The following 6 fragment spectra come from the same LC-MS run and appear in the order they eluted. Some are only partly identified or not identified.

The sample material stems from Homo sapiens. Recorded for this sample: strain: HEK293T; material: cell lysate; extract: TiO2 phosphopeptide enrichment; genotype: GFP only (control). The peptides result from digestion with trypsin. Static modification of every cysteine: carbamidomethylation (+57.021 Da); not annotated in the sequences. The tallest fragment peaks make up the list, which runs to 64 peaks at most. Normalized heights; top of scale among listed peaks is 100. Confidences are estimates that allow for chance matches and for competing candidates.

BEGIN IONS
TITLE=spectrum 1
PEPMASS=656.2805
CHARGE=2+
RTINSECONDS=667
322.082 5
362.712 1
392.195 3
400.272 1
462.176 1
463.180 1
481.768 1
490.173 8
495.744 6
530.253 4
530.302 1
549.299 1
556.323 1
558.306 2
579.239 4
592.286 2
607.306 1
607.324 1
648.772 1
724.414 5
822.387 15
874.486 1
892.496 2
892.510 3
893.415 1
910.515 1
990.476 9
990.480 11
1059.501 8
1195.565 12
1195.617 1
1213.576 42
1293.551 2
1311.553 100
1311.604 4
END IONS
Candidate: GPS(ph)PAPASS(ph)PKR
Assignment confidence: 80%
Runners-up: GPS(ph)PAPAS(ph)SPKR [15%]
These differ only in where the modification sits.
Neutral mass: 1310.546 Da
What each peak is (top candidate):
* 322.082 = b3
* 362.712 = y7-H3PO4++
* 392.195 = b5-H3PO4
* 400.272 = y3
* 462.176 = a5
* 490.173 = b5
* 495.744 = y9++
* 530.253 = y10-H3PO4++
* 556.323 = y5-H3PO4
* 579.239 = y10++
* 724.414 = y7-H3PO4
* 822.387 = y7
* 892.496 = y9-H3PO4
* 893.415 = y8
* 990.476 = y9
* 1059.501 = y10-H3PO4
* 1311.553 = p

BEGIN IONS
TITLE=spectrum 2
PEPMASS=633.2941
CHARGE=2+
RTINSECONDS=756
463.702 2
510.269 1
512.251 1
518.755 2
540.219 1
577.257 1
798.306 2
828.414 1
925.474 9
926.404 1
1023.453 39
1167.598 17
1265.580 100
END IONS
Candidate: LEPKEES(ph)PTR
Assignment confidence: 75%
Runners-up: LEPKEESPT(ph)R [15%]
These differ only in where the modification sits.
Neutral mass: 1264.574 Da
What each peak is (top candidate):
* 463.702 = y7++
* 540.219 = y4
* 798.306 = y6
* 925.474 = y8-H3PO4
* 926.404 = y7
* 1023.453 = y8
* 1265.580 = p

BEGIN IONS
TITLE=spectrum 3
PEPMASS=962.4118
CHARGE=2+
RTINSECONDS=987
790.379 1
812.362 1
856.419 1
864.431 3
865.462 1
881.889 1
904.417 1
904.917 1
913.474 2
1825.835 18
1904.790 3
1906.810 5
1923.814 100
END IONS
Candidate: EGDVLRRS(ph)EEHS(ph)PPR
Assignment confidence: 60%
Runners-up: other [40%]
Neutral mass: 1922.809 Da
What each peak is:
* 1923.814 = p

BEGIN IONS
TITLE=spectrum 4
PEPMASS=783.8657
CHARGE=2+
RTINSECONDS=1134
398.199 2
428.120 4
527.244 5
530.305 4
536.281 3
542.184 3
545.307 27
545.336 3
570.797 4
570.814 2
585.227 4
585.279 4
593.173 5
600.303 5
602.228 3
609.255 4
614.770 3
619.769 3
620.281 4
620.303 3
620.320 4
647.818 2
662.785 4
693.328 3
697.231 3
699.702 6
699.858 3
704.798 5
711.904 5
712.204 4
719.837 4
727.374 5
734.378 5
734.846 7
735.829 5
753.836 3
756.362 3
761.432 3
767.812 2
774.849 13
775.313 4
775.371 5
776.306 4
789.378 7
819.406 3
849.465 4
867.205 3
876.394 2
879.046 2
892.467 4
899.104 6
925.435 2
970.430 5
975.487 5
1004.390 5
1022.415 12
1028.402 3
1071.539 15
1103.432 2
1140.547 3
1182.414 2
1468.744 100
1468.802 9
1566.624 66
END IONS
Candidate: AGTVS(ph)PGKEDPVSSR
Assignment confidence: 99%
Explained intensity: 23%; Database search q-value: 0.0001; Neutral mass: 1565.717 Da; Residues whose order the peaks leave open: A1-G2, T3-V4, P6-K8, E9-D10, P11-R15
What each peak is:
* 398.199 = b5-H3PO4
* 536.281 = y10++
* 545.307 = y5
* 570.797 = y11-H3PO4++
* 619.769 = y11++
* 620.320 = y12-H3PO4++
* 647.818 = b14-H3PO4++
* 719.837 = y13++
* 774.849 = p-H2O++
* 789.378 = y7
* 1004.390 = b10-H2O
* 1022.415 = b10
* 1071.539 = y10
* 1140.547 = y11-H3PO4

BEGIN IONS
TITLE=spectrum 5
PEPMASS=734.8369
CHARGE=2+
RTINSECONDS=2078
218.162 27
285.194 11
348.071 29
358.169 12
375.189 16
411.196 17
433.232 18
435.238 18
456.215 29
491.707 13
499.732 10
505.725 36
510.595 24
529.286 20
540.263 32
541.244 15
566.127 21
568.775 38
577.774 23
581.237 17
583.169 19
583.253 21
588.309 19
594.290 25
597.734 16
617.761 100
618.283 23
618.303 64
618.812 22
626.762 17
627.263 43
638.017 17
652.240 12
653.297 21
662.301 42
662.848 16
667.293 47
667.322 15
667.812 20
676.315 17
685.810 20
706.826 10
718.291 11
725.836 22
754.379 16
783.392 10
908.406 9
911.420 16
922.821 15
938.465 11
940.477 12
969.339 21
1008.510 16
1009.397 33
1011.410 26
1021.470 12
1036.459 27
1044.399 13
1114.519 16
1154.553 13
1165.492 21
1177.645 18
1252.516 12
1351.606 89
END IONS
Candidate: GVGGS(ph)AERLEESVV
Assignment confidence: 90%
Explained intensity: 31%; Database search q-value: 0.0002; Neutral mass: 1467.659 Da; Residues whose order the peaks leave open: G1-E10
What each peak is:
* 411.196 = b6-H3PO4
* 433.232 = y4
* 577.774 = b12-H3PO4++
* 583.253 = b11++
* 617.761 = b12-H2O++
* 626.762 = b12++
* 667.293 = b13-H2O++
* 676.315 = b13++
* 725.836 = p-H2O++
* 938.465 = b10-H3PO4
* 1036.459 = b10
* 1154.553 = b12-H3PO4
* 1165.492 = b11
* 1252.516 = b12
* 1351.606 = b13

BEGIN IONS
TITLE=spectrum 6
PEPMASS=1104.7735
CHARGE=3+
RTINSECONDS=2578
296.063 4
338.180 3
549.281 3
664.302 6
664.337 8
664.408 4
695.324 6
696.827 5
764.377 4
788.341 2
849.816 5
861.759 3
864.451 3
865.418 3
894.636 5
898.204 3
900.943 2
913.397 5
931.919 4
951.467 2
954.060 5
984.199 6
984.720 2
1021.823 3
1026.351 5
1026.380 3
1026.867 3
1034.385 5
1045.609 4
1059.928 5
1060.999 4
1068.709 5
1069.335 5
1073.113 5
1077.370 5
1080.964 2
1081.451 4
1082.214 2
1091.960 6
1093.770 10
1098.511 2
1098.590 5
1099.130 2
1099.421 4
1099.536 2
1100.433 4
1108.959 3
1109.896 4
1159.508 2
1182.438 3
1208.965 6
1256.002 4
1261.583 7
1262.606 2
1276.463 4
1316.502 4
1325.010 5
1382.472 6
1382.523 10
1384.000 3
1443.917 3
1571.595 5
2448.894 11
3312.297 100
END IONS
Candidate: S(ph)AVHY(ph)DEESGSEEETLQYFSTVDPNYR
Assignment confidence: 25%
Runners-up: S(ph)AVHYDEESGSEEET(ph)LQYFSTVDPNYR [10%]; SAVHY(ph)DEESGSEEET(ph)LQYFSTVDPNYR [10%]; S(ph)AVHYDEESGS(ph)EEETLQYFSTVDPNYR [10%]; other [45%]
These differ only in where the modification sits.
Neutral mass: 3311.299 Da
What each peak is (top candidate):
* 338.180 = y2
* 549.281 = y4
* 664.302 = y5
* 695.324 = y11++
* 951.467 = y8
* 1026.351 = b17++
* 1098.511 = y9
* 1261.583 = y10
* 1316.502 = b22-NH3++
* 1325.010 = b22++
* 1382.523 = b23++
* 2448.894 = b20
* 3312.297 = p